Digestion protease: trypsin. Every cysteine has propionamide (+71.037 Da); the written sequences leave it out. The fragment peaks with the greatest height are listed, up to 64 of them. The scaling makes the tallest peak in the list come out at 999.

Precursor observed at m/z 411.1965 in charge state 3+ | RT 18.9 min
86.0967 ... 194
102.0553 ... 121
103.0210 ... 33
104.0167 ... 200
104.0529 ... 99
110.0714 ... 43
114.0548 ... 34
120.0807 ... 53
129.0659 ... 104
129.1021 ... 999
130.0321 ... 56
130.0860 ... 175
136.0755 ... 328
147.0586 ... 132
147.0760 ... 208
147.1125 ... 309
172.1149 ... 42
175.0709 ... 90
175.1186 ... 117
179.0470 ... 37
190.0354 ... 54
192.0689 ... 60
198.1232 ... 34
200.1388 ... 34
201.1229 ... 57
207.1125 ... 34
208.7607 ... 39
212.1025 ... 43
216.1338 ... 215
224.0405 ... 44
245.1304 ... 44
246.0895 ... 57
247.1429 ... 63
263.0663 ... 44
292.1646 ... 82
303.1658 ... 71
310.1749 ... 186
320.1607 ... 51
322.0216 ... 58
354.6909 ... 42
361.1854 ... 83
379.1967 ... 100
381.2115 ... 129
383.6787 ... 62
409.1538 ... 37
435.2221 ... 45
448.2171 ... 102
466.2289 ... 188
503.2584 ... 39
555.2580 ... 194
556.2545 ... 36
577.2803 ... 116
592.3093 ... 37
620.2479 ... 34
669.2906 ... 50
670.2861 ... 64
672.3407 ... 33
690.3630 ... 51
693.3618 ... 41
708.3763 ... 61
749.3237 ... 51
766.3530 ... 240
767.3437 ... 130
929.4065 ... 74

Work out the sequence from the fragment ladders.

Precursor neutral mass is 1230.568 Da (m/z 411.1965, charge state 3+).

y series, C-terminal end first, starting from the mass of water plus a proton (19.018):
y1 147.1125: +128.0947 = K
y2 310.1749: +163.0624 = Y
y3 381.2115: +71.0366 = A
y4 555.2580: +174.0465 = C(+71.04)
y6 766.3530: +211.0950 = a gap (could be N + P, in either order)
Remainder from the last y ion to MH+: 465.22 = a gap, not read here

b ions: N-terminus first, starting mass one proton (1.007):
b? 175.0709: +174.0636 = maybe C(+71.04), or S + S
b? 303.1658: +128.0949 = K
b? 466.2289: +163.0631 = Y

These singly charged ions give only part of the sequence: {174.0636}KY{211.0950}CAYK.

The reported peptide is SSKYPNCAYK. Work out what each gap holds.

174.0636 = SS (calculated 174.064)
211.0950 = PN (calculated 211.096)
Calculated mass 1230.570 Da; observed 1230.568 Da.

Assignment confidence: 99%
Identified fragments: y1 at 147.1125, y2 at 310.1749, y3 at 381.2115, y4 at 555.2580, y6 at 766.3530, y6 2+ at 383.6787, b2 at 175.0709, b3 at 303.1658, b4 at 466.2289, y1-H2O at 129.1021, y1-NH3 at 130.0860, y2-H2O at 292.1646, y6-NH3 at 749.3237, b4-H2O at 448.2171, a2 at 147.0760, internal SKY-H2O at 361.1854, internal SKY at 379.1967, internal CAY at 409.1538, internal KYPN at 503.2584, internal PNCAY at 620.2479, imm Y at 136.0755